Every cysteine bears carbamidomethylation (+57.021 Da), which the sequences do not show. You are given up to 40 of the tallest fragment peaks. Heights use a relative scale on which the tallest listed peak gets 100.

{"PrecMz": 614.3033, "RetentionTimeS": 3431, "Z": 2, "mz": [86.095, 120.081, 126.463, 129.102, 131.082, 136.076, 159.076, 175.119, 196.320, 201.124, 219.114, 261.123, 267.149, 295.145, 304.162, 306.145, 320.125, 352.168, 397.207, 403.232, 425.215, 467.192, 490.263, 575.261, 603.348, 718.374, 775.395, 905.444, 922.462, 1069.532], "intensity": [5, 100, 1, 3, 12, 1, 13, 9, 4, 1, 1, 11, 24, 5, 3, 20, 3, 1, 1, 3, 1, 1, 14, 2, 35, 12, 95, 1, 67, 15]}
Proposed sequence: SAFFGDLSVER
Certainty: 0.99
Next best: nothing close
Molecular formula: C55H82N14O18
Theoretical neutral mass: 1226.5932 Da
Bond coverage: 9 of 10
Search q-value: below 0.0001
Source protein: RNA polymerase II transcription factor B subunit 3 (SMACR_05776, A0A8S8ZK43)
Precursor neutral mass: 1226.592 Da
What each peak is: 120.081 -> imm. F; 775.395 -> y7; 922.462 -> y8; 603.348 -> y5; 267.149 -> int. FF-CO; 306.145 -> b3; 1069.532 -> y9; 490.263 -> y4; 159.076 -> b2; 131.082 -> a2; 718.374 -> y6; 175.119 -> y1; 86.095 -> imm. L/I; 295.145 -> int. FF; 403.232 -> y3; 320.125 -> int. FGD; 304.162 -> y2; 467.192 -> int. FFGD; 352.168 -> int. FFG; 201.124 -> int. LS; 905.444 -> y8-NH3; 219.114 -> int. AF

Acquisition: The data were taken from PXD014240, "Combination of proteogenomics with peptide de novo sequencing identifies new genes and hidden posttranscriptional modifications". The sample analysed here came from Sordaria macrospora. Conditions of this sample: strain: R19027 (wild type); genotype: wild type; genome: PRJNA391581; material: mycelium; time: 7 days; medium: BMM liquid medium; method: trypsin digestion, pH 8. Protease used: trypsin.